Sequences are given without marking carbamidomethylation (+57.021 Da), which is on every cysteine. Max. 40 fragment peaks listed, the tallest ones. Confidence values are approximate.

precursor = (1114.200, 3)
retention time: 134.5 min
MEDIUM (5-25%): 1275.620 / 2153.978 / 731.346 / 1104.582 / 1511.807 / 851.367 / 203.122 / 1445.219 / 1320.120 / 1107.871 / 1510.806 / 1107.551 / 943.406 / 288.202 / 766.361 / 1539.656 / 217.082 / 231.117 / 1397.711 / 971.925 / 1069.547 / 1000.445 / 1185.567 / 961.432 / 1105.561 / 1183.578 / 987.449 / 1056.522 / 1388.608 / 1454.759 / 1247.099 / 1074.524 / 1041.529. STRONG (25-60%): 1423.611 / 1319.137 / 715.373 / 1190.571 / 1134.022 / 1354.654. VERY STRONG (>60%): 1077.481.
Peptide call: VMECLASGILLPGGPGLHDPCERDPTDALSY
Probability correct: 90%
PTMs: only the fixed ones | Monoisotopic mass: 3339.5574 Da | Share of listed intensity explained: 60% | Measured neutral mass: 3339.578 Da
Annotation: 766.361 y7; 1423.611 y12; 971.925 y17(2+); 1000.445 y18(2+); 2153.978 y20; 1077.481 y20(2+); 1134.022 y21(2+); 1190.571 y22(2+); 1247.099 y23(2+); 1275.620 y24(2+); 1319.137 y25(2+); 1354.654 y26(2+); 231.117 b2; 961.432 b9; 1074.524 b10; 1056.522 b10-18; 203.122 a2; 217.082 internal-TD

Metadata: Sample: Homo sapiens. Conditions of this sample: run type: fraction series; material: cell lysate tryptic digest; method: 2D SCX-RP UHPLC-MS/MS, long gradients; fraction: SCX 50 mM salt step. Fragmented by HCD.